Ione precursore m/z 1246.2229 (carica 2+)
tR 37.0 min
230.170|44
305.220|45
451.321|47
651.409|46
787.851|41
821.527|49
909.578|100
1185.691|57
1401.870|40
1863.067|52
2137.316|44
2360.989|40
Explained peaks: y1 at 451.321, y3 at 651.409, b3 at 909.578, b5 at 1185.691
Assignment: (tmtpro)-GK(tmtpro)DLYLEDQGLAEK(tmtpro)
Estimated confidence: good, 90%
Chemical formula: C93[13C]21H186N20[15N]6O34
Theoretical neutral mass: 2490.4151 Da
Mass error: +6.5 ppm
Bond coverage: 4 of 13
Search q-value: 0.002
Protein: Microtubule-associated protein 1A (Map1a, Q9QYR6)
Species: Mus musculus
Residues the ladder does not order: G1-D3, L4-Y5, L6-L11, A12-E13

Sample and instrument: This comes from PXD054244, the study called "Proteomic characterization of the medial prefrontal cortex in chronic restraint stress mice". This sample is of Mus musculus origin. The digest was prepared with trypsin. Tandem mass spectra were obtained on Orbitrap Fusion Lumos.